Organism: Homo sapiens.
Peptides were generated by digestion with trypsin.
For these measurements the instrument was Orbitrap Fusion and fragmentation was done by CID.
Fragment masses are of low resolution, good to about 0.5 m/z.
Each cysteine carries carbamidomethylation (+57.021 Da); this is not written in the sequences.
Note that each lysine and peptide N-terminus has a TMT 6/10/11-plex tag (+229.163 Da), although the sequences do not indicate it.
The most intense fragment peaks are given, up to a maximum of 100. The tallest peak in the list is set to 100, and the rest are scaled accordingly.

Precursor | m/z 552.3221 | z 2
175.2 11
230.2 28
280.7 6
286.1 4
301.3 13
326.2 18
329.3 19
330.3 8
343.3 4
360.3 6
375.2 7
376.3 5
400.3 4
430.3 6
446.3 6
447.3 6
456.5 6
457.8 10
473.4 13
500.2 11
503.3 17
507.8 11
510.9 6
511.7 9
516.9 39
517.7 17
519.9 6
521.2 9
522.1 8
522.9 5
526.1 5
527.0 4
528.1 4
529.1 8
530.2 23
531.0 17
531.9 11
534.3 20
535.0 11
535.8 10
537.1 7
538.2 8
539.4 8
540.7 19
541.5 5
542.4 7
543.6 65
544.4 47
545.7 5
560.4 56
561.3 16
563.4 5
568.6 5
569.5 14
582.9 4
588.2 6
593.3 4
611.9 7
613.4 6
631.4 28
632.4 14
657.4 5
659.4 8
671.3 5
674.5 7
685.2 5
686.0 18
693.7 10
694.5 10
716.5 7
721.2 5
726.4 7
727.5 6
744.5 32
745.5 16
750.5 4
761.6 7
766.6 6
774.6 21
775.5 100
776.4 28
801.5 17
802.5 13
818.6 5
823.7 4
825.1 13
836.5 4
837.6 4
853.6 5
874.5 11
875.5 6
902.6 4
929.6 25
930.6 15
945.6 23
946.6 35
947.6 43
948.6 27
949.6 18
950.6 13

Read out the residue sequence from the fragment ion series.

The neutral mass calculated from the precursor m/z 552.3221 and charge 2+ is 1102.630 Da.

y ladder (C-terminus first), start = water + proton (19.018):
y1 175.2: +156.2 = R
y3 360.3: +185.1 = possibly A + N, or G + Q (order not shown)
y4 473.4: +113.1 = L/I
y5 560.4: +87.0 = S
y6 674.5: +114.1 = N
y7 775.5: +101.0 = T
Delta (MH+ - last y): 328.1 = V with the terminal +229.16

From a start of one proton (1.007), the b ions read from the N-terminal end:
b1 329.3: +328.3 = V with the terminal +229.16
b2 430.3: +101.0 = T
b4 631.4: +201.1 = possibly N + S (order not shown)
b5 744.5: +113.1 = L/I
b6 801.5: +57.0 = G
b7 929.6: +128.1 = Q
The whole peptide (MH+ - H2O) lies 156.0 above the last b ion, matching R

It matches VTNSLGQR, which is 1102.630 Da by calculation. These steps cannot tell L from I.

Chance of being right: 99%
Matched peaks: 175.2 [y1] | 301.3 [a1] | 329.3 [b1] | 343.3 [y3-NH3] | 360.3 [y3] | 430.3 [b2] | 473.4 [y4] | 542.4 [y5-H2O] | 543.6 [precursor-H2O^2] | 560.4 [y5] | 561.3 [y5 iso1] | 613.4 [b4-H2O] | 631.4 [b4] | 632.4 [b4 iso1] | 657.4 [y6-NH3] | 674.5 [y6] | 716.5 [a5] | 726.4 [b5-H2O] | 744.5 [b5] | 745.5 [b5 iso1] | 775.5 [y7] | 776.4 [y7 iso1] | 801.5 [b6] | 929.6 [b7] | 930.6 [b7 iso1]